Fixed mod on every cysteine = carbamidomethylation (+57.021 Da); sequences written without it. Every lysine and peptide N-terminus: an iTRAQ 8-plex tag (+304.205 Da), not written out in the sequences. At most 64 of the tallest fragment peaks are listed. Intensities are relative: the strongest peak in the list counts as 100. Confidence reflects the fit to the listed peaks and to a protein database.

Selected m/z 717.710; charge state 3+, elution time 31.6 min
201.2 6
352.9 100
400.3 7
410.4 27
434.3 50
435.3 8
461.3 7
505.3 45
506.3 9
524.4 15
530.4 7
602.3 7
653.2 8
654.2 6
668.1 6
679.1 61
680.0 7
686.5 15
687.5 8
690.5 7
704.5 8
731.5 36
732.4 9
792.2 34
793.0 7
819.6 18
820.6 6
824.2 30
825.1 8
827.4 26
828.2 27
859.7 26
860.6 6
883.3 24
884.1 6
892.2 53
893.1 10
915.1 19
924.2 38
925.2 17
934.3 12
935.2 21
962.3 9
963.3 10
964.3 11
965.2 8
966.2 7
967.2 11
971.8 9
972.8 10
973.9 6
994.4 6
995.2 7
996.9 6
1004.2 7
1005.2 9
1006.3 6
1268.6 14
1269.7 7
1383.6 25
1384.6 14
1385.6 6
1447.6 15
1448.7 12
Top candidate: EAPEPM[+15.9949]ELDDPKR, probability 0.99
PTMs: oxidation on M6 | Theoretical neutral mass: 2150.1139 Da | Share of listed intensity explained: 45% | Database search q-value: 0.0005 | Stretches of unproven order: M6-E7, P11-R13
Peak labels: 352.9 is y3++, 410.4 is y4++, 434.3 is b1, 435.3 is b1 13C, 505.3 is b2, 506.3 is b2 13C, 524.4 is y6++, 602.3 is b3, 686.5 is y3-H2O, 704.5 is y3, 731.5 is b4, 732.4 is b4 13C, 819.6 is y4, 820.6 is y4 13C, 824.2 is y11++, 828.2 is b5, 859.7 is y12++, 934.3 is y5, 1447.6 is b10, 1448.7 is b10 13C

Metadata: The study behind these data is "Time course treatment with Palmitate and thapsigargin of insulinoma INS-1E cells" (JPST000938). Sample organism: Rattus rattus. Sample conditions: material: INS-1E insulinoma cells; strain: INS-1E. Proteolysis was carried out with trypsin. The mass spectrometer used was LTQ Orbitrap Velos, with CID as the fragmentation method. Low-resolution MS/MS; allow 0.5 m/z on fragment masses.